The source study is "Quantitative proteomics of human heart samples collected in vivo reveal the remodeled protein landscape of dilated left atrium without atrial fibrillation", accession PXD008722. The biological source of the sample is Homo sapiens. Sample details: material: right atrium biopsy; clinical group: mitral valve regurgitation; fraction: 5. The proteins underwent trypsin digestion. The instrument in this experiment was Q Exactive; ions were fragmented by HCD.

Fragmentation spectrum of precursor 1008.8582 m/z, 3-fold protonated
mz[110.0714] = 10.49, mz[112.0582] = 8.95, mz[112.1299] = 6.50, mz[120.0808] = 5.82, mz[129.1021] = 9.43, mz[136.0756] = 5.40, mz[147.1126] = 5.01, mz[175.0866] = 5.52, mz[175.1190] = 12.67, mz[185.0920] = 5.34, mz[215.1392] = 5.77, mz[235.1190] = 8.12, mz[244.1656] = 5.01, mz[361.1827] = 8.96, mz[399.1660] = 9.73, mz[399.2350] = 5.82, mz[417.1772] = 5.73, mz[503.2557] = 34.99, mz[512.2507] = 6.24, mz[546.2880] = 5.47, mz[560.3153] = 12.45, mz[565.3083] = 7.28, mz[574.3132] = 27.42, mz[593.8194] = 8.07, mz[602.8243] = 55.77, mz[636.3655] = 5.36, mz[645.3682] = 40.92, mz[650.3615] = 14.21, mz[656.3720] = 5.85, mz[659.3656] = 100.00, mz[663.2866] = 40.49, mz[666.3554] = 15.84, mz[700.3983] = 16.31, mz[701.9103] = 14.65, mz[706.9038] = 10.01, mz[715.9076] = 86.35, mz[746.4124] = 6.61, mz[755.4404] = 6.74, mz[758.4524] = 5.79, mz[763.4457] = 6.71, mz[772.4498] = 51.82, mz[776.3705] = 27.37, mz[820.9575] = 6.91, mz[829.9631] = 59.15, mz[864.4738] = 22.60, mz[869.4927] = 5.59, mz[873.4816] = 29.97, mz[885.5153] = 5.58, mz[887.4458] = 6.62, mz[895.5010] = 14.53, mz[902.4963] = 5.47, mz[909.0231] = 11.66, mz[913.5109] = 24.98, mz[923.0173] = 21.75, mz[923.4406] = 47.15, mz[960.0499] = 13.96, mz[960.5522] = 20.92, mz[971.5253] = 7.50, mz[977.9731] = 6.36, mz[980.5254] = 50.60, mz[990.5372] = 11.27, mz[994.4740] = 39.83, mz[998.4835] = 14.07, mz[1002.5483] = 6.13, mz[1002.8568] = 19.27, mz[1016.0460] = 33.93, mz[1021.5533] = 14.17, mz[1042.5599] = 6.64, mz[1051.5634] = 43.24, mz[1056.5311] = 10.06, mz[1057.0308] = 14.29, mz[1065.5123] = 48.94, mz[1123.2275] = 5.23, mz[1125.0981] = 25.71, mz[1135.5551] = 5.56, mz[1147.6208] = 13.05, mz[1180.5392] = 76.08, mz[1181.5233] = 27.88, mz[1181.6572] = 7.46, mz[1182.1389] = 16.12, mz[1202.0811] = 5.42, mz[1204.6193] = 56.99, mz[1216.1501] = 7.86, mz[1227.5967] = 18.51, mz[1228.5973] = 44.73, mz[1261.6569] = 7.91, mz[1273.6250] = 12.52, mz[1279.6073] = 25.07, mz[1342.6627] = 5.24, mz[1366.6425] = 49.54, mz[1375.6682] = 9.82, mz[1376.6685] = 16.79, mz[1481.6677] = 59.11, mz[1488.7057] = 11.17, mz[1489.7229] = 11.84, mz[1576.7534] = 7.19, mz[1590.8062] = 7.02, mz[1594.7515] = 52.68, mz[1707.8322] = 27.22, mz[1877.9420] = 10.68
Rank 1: RLEKEVGTPHGIILDSVDAAFIC[+57.0215]PGSSR (99%)
Elemental formula: C131H214N38O42S
Calculated mass: 3023.5499 Da
Explained intensity: 70%
Organism: Homo sapiens
Observed mass: 3023.553 Da
Residues the ladder does not order: R1-E3, K4-E5, G7-T8, P9-H10, P24-S27
Fragment annotation: {"b12^2+": 659.3656, "b13^2+": 715.9076, "y11": 1180.5392, "b15^2+": 829.9631, "y14": 1481.6677, "b11^2+": 602.8243, "y15": 1594.7515, "b14^2+": 772.4498, "b18^2+": 980.5254, "y13": 1366.6425, "y10": 1065.5123, "y8": 923.4406, "b20^2+": 1051.5634, "y6": 663.2866, "y9": 994.4740, "y5": 503.2557, "b19^2+": 1016.0460, "b16^2+": 873.4816, "b10^2+": 574.3132, "y7": 776.3705, "y16": 1707.8322, "b21^2+": 1125.0981, "y12": 1279.6073, "b8": 913.5109, "b16-18^2+": 864.4738, "b17^2+": 923.0173, "p-18^3+": 1002.8568, "b8-18": 895.5010, "y20^2+ iso1": 1057.0308, "b12-18^2+": 650.3615, "b10": 1147.6208, "y1": 175.1190, "y18": 1877.9420, "imm(H)": 110.0714, "y20^2+": 1056.5311, "b13-18^2+": 706.9038, "int(PH)": 235.1190, "b11-18^2+": 593.8194, "b23^2+": 1261.6569, "b18-18^2+": 971.5253, "b10-18^2+": 565.3083, "y15-18": 1576.7534, "b15-18^2+": 820.9575, "b6": 755.4404, "b14-18^2+": 763.4457, "b20-18^2+": 1042.5599, "b5": 656.3720, "imm(F)": 120.0808, "b3": 399.2350, "a8": 885.5153, "y22^2+": 1135.5551}
Further peaks fit a co-eluting peptide: ATAPVSFNYYGVVTGPSASK/2 at m/z 1008.51, with y1 147.1126, y6 546.2880, y10 902.4963, y13 1342.6627, y14 1489.7229